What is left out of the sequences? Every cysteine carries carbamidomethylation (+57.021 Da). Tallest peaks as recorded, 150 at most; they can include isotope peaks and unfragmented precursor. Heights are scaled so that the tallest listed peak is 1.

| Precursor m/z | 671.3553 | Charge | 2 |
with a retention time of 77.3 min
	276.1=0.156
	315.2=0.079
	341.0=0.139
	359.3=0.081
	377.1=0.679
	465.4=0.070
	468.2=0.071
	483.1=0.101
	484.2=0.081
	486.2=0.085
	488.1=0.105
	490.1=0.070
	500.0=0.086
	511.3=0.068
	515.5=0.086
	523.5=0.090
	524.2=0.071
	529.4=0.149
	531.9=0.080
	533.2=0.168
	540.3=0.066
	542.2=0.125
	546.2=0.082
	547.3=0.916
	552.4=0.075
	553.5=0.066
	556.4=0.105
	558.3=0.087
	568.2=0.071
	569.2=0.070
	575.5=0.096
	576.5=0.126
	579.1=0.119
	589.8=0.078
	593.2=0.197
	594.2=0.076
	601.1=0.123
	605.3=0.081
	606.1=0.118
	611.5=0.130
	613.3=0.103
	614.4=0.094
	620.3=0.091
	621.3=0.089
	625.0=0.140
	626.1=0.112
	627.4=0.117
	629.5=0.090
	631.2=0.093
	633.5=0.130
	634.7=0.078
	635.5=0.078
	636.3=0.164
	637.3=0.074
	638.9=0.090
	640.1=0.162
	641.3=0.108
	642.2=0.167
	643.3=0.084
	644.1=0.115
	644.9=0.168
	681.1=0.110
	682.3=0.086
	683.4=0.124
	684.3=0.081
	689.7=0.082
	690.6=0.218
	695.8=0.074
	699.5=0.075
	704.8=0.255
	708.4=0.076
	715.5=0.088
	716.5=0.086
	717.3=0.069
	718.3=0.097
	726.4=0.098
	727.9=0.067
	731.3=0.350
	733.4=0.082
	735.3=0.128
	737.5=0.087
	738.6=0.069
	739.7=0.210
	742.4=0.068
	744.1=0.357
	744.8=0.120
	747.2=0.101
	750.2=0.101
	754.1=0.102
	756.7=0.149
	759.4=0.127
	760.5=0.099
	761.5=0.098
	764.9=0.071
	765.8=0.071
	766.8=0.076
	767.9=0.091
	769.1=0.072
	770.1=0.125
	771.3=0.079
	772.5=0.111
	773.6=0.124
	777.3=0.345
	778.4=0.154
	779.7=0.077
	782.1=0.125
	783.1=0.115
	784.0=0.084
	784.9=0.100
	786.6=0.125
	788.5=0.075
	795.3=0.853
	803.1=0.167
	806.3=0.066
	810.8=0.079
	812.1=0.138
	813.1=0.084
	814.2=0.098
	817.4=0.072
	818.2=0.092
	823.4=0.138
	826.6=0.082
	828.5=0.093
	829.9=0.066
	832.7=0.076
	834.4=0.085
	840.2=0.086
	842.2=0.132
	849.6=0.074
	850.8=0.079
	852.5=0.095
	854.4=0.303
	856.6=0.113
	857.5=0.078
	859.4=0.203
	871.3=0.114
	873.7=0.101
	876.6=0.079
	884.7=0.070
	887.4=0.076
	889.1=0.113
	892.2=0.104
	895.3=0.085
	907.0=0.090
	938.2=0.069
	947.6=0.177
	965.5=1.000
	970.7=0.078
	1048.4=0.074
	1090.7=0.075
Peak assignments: 276.1 y2 | 377.1 y3 | 483.1 b4 | 547.3 y5 | 593.2 b5-H2O | 731.3 y7 | 777.3 b7-H2O | 778.4 b7-H2O isotope | 795.3 b7 | 859.4 y8 | 965.5 b9 | 1048.4 b10-H2O
Best hit: TSFFQALGITT[+27.9949]K [0.40] or TSFFQALGITTK[+27.9949] [0.35] or TSFFQALGIT[+27.9949]TK [0.15]
Positional isomers that this scan does not fully resolve.
Measured neutral mass: 1340.696 Da

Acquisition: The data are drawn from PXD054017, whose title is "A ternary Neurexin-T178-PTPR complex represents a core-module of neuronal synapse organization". Species in the dataset: Mus musculus and Rattus norvegicus. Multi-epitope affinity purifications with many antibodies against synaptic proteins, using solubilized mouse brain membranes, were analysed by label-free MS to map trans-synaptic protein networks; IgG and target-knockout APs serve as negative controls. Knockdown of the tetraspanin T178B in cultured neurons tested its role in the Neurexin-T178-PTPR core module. Experimental condition: material: brain membrane fraction; treatment: affinity purification with anti-GBRG2; method: Orbitrap Elite, CID top10. Digest: trypsin. The peptide ions were fragmented by CID. Low-resolution MS/MS; allow 0.5 m/z on fragment masses.